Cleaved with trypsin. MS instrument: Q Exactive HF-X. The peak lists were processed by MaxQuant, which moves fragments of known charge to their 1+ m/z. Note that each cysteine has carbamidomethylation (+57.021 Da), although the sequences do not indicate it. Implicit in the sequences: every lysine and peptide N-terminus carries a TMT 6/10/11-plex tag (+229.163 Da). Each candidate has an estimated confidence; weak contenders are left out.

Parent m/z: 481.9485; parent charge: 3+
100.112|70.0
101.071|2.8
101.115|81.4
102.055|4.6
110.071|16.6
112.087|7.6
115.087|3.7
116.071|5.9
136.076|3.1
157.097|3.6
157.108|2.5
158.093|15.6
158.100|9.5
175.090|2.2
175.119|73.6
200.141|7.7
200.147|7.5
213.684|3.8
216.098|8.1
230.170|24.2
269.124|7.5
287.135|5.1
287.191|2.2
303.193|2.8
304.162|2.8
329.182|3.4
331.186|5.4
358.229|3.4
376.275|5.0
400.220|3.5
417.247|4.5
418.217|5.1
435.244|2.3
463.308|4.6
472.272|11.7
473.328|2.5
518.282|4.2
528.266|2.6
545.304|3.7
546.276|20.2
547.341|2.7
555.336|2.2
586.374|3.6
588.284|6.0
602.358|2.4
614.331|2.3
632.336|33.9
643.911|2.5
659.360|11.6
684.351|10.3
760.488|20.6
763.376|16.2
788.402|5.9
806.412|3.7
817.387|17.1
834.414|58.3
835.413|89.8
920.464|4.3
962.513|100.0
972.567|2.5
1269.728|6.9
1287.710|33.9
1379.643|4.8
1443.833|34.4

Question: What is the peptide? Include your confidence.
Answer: GANPDLKDR (highly likely)

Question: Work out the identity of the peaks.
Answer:
ion	m/z
y1	175.12
y4	760.49
y6	972.57
b1	287.19
b2	358.23
b3	472.27
b5	684.35
b8	1269.73
y1-H2O	157.11
y1-NH3	158.09
p	1443.83
imm(R-NH3)	112.09
intact tag	230.17

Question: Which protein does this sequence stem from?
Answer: Cyclin-dependent kinase 4 inhibitor C (CDKN2C, P42773), residues 60 to 68.

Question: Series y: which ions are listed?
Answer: y1, y4 and y6.